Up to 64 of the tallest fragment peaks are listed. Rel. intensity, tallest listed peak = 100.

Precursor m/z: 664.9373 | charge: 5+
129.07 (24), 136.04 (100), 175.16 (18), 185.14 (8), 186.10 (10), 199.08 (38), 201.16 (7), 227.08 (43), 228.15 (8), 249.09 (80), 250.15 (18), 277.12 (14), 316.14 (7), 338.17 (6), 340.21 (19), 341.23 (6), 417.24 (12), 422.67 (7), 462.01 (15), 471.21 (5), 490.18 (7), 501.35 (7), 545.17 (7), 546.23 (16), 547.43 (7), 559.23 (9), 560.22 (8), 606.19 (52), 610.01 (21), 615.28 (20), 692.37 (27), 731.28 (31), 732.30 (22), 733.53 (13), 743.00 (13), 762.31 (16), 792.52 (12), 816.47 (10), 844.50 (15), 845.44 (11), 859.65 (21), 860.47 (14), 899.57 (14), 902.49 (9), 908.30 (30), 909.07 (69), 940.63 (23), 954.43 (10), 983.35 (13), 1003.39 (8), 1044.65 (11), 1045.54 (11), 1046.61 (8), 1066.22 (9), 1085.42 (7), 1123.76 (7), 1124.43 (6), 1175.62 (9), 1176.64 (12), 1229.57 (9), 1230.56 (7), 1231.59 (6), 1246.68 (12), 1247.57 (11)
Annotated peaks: 175.16 is y1 +R, 417.24 is y3 +IE, 546.23 is y4 +E, 338.17 is y5++ +K, 731.28 is y6 +G, 844.50 is y7 +L, 422.67 is y7++, 1044.65 is y9 +SL, 1175.62 is y10 +M, 1246.68 is y11 +A, 743.00 is y13++ +TH, 816.47 is y14++ +F, 908.30 is y16++ +PS, 606.19 is y16+++, 1066.22 is y19++ +SLD, 1123.76 is y20++ +D, 902.49 is y24+++, 983.35 is y26+++ +EL, 277.12 is b2 +YL, 899.57 is y16-H2O++, 249.09 is a2, 692.37 is y12++ or b18+++, 136.04 is imm(Y), 547.43 is y4 M+1, 1247.57 is y11 M+1
Possible peptides: {"YLPELMAEKDSLDPSFTHAMSLLGKEIER": 0.99}
Mods: none; Elemental formula: C147H234N36O47S2; Precursor mass error: +1.0 ppm; Intensity explained: 48%; Neutral mass: 3319.650 Da; Stretches of unproven order: Y1-L2, E4-L5, M6-K9, S11-D13, P14-S15, T17-H18, S21-L22, I27-E28

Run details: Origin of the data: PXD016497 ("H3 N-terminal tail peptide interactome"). Derived from Xenopus laevis. Experimental condition: material: egg extract; extract: biotinylated H3.3 N-terminal tail peptide pull-down, streptavidin beads. Digestion: trypsin. Fragmentation by HCD; spectra measured on Orbitrap Fusion. Fragment tolerance: 0.5 m/z.